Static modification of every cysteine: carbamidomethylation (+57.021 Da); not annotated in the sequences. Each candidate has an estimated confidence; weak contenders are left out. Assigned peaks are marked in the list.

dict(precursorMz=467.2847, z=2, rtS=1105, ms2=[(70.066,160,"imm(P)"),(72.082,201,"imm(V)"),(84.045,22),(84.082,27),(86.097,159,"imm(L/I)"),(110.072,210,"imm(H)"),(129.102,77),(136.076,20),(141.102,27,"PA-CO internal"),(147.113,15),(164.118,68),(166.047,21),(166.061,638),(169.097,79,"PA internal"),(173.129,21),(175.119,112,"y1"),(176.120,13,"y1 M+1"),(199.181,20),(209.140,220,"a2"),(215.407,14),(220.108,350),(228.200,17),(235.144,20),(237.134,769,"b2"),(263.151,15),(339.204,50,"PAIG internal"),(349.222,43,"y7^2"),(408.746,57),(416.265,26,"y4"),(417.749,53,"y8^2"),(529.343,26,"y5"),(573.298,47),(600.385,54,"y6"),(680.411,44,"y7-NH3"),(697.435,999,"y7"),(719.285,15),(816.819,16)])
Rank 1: VHPAIGIAR
Chance of being right: 99%
Other candidates: none
Modifications: none; Calculated mass: 932.5556 Da; Intensity explained: 69%

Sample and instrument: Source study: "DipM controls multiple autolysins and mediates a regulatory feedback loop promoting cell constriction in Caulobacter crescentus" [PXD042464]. Taxonomy: Caulobacter vibrioides. Conditions of this sample: strain: NA1000 derivative; material: cells; extract: anti-FLAG co-immunoprecipitation after formaldehyde crosslinking. The digest was prepared with trypsin. MS2 spectra: HCD, acquired on Q Exactive Plus.